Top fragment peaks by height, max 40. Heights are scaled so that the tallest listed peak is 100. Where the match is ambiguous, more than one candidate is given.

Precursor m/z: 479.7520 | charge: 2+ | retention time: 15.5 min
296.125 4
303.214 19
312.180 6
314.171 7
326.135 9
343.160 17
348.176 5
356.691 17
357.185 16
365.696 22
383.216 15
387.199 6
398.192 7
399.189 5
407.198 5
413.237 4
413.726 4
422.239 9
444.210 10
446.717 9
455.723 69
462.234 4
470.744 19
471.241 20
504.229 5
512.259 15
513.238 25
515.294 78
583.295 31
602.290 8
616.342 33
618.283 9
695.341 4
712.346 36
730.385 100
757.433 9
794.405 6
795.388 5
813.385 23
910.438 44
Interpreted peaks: 730.39 -> y6, 515.29 -> y4, 616.34 -> y5, 365.70 -> y6 2+, 471.24 -> precursor-NH3 2+, 303.21 -> y2, 470.74 -> precursor-H2O 2+, 343.16 -> b3, 356.69 -> y6-H2O 2+, 357.19 -> y6-NH3 2+, 444.21 -> b4, 422.24 -> y7 2+, 326.14 -> b3-NH3, 413.24 -> y7-H2O 2+, 413.73 -> y7-NH3 2+
Proposed sequence: DINTPDRK [almost certain]
Elemental formula: C39H67N13O15 | Mass error: +1.6 ppm | Intensity explained: 51% | Backbone bonds with an ion: 5 of 7 | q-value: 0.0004 | Protein: Small ribosomal subunit protein bS1 (rpsA, Q1D5U8) | Residues: 523-530 | Taxon: Myxococcus xanthus | Neutral mass: 957.489 Da | Specificity: one end was not made by the enzyme

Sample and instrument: The biological source of the sample is Myxococcus xanthus DK 1622. Conditions of this sample: strain: DK1622 background; material: cells. Proteins were subjected to digestion with trypsin. Peptides were fragmented with HCD and the spectra were recorded on Orbitrap Exploris 480.